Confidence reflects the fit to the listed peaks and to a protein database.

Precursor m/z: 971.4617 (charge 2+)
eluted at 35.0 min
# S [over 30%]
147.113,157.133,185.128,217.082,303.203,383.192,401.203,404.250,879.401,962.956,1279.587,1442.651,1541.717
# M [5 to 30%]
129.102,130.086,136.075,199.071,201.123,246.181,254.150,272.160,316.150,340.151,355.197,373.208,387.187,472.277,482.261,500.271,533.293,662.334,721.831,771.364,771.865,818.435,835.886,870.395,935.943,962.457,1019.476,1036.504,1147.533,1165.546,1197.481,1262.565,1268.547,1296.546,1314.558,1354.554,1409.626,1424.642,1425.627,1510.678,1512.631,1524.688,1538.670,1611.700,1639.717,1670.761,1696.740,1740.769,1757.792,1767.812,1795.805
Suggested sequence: AISEVYNEW(diox)REETGVK - 90%
Molecular formula: C84H128N22O31
Calculated mass: 1940.9116 Da
Mass error: -1.4 ppm
Intensity explained: 93%
Bonds covered: 15 of 15
Stretches of unproven order: none
Fragment assignments: 147.113: y1, 246.181: y2, 303.203: y3, 404.250: y4, 533.293: y5, 662.334: y6, 818.435: y7, 1036.504: y8, 1165.546: y9, 1279.587: y10, 1442.651: y11, 721.831: y11^2, 1541.717: y12, 771.364: y12^2, 1670.761: y13, 835.886: y13^2, 1757.792: y14, 879.401: y14^2, 935.943: y15^2, 185.128: b2, 272.160: b3, 401.203: b4, 500.271: b5, 1409.626: b11, 1538.670: b12, 1639.717: b13, 1696.740: b14, 1795.805: b15, 129.102: y1-H2O, 130.086: y1-NH3, 1019.476: y8-NH3, 1147.533: y9-H2O, 1424.642: y11-H2O, 1425.627: y11-NH3, 1524.688: y12-NH3, 1740.769: y14-NH3, 870.395: y14-H2O^2, 254.150: b3-H2O, 383.192: b4-H2O, 482.261: b5-H2O, 157.133: a2, 373.208: a4, 472.277: a5, 1510.678: a12, 1767.812: a15, 962.457: precursor-H2O^2, 962.956: precursor-NH3^2, 199.071: internal-SE-H2O, 201.123: internal-IS, 217.082: internal-SE, 316.150: internal-SEV, 387.187: internal-ETGV, 136.075: immonium Y, 771.865: y12^2 isotope

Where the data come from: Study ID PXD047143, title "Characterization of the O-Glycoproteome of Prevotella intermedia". The sample material stems from Prevotella intermedia ATCC 25611 = DSM 20706. Sample conditions: strain: ATCC 25611. The proteins were cleaved with trypsin. Instrument used: Orbitrap Fusion Lumos.